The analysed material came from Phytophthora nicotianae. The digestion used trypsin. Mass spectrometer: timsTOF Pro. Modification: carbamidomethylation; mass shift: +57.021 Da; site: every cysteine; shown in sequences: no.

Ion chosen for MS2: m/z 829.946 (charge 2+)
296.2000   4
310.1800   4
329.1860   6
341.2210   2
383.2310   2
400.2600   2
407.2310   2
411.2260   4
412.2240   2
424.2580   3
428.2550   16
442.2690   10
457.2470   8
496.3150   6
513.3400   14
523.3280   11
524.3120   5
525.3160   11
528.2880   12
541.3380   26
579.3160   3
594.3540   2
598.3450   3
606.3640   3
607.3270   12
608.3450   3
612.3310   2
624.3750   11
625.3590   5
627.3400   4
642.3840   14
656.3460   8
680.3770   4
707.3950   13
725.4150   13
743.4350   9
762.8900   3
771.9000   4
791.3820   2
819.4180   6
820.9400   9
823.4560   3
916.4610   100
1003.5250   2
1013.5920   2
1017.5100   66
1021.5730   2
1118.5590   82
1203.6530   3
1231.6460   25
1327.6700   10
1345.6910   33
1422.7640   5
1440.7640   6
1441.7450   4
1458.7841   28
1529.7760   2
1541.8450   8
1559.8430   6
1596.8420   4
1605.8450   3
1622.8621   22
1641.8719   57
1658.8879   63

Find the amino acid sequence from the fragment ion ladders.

The neutral mass calculated from the precursor m/z 829.946 and charge 2+ is 1657.877 Da.

y ladder as read from the C-terminus, with water plus a proton (19.018) as the base:
y2 310.1800: +291.1622 = a gap that may be K + Y (this step gives no order)
y3 457.2470: +147.0670 = F
y4 528.2880: +71.0410 = A
y5 656.3460: +128.0580 = Q
y6 819.4180: +163.0720 = Y
y7 916.4610: +97.0430 = P
y8 1017.5100: +101.0490 = T
y9 1118.5590: +101.0490 = T
y10 1231.6460: +113.0870 = L/I
y11 1345.6910: +114.0450 = N
y12 1458.7841: +113.0931 = L/I
y13 1559.8430: +101.0589 = T
MH+ minus the last y ion: 99.04 = V

b ladder, read from the N-terminal end, beginning with a proton (1.007):
b ion 428.2550: +427.2477 = an unassigned stretch
b ion 541.3380: +113.0830 = L/I
b ion 642.3840: +101.0460 = T
b ion 743.4350: +101.0510 = T

That gives VTLNLTTPYQAF<gap 291.1622>; these steps do not settle the rest. Each L may be isoleucine.

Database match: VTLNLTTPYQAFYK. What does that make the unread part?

YK accounts for the 291.1622 gap (calc. 291.158).
Peptide mass: 1657.872 Da (calculated).

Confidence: almost certain, 99%
Ion assignments: 310.1800 [y2], 457.2470 [y3], 528.2880 [y4], 656.3460 [y5], 819.4180 [y6], 916.4610 [y7], 1017.5100 [y8], 1118.5590 [y9], 1231.6460 [y10], 1345.6910 [y11], 1458.7841 [y12], 1559.8430 [y13], 428.2550 [b4], 541.3380 [b5], 642.3840 [b6], 743.4350 [b7], 607.3270 [y10-H2O++], 1327.6700 [y11-H2O], 1440.7640 [y12-H2O], 1441.7450 [y12-NH3], 771.9000 [y13-NH3++], 296.2000 [b3-H2O], 411.2260 [b4-NH3], 523.3280 [b5-H2O], 524.3120 [b5-NH3], 624.3750 [b6-H2O], 625.3590 [b6-NH3], 725.4150 [b7-H2O], 823.4560 [b8-NH3], 400.2600 [a4], 513.3400 [a5], 820.9400 [parent-H2O++], 1658.8879 [parent], 329.1860 [int(TLN)], 341.2210 [int(LNL)], 442.2690 [int(TLNL)]